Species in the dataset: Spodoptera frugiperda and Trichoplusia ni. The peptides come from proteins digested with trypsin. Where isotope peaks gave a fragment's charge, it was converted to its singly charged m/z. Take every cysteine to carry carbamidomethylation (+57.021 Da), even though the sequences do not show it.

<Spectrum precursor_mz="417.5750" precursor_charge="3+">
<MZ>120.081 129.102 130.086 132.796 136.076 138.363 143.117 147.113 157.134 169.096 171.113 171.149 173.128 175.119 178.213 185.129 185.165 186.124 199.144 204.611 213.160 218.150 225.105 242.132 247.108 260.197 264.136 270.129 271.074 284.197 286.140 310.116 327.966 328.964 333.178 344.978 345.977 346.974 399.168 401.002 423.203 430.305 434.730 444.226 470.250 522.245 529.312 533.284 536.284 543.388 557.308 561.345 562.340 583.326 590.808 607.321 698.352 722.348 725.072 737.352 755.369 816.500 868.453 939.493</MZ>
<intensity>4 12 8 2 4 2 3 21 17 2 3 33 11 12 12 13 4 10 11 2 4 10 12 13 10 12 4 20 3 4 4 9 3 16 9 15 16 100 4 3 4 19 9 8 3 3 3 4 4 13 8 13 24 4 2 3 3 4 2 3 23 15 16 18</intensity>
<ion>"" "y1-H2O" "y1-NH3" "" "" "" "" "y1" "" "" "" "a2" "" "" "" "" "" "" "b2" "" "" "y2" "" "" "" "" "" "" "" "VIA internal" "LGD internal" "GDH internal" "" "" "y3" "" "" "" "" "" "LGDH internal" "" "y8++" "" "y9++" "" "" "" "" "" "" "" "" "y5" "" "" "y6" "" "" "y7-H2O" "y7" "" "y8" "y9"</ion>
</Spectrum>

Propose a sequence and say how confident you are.
#1 VVIALGDHLN[Deamidated]AK: secure, 99%